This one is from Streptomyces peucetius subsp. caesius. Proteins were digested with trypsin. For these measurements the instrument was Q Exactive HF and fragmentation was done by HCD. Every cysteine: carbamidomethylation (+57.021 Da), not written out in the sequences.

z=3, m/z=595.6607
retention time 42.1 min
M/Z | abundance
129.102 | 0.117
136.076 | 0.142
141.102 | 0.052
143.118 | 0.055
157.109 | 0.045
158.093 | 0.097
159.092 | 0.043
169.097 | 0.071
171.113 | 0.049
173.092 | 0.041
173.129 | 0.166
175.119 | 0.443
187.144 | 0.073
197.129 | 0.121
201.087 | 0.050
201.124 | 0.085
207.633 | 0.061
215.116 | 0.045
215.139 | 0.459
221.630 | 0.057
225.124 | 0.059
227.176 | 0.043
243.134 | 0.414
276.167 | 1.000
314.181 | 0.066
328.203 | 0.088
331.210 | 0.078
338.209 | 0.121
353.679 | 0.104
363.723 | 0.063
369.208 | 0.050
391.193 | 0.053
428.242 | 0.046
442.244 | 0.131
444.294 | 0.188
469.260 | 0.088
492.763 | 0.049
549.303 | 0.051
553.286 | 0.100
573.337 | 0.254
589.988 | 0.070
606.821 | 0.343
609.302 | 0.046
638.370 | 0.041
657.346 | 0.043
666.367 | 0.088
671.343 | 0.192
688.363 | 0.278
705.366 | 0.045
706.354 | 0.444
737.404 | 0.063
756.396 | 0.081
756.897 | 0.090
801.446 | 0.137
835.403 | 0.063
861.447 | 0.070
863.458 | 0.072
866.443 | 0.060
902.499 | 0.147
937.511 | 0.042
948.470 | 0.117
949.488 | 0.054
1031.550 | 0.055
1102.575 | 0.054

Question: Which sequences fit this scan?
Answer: RREQLAETLDEIGVR
Confidence in the match: very high
Not ruled out: none

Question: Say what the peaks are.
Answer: 157.109 [b2 2+], 158.093 [y1-NH3], 175.119 [y1], 221.630 [b3 2+], 314.181 [y3-NH3], 331.210 [y3], 369.208 [b6-NH3 2+], 444.294 [y4], 492.763 [b8 2+], 549.303 [b9 2+], 553.286 [b4-NH3], 573.337 [y5], 589.988 [p-NH3 3+], 606.821 [b10 2+], 666.367 [b5-NH3], 671.343 [b11 2+], 688.363 [y6], 737.404 [b6-NH3], 756.396 [b13 2+], 756.897 [b13 2+ M+1], 801.446 [y7], 866.443 [b7-NH3], 902.499 [y8], 1102.575 [y10]

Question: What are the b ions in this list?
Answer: b2, b3, b8, b9, b10, b11 and b13.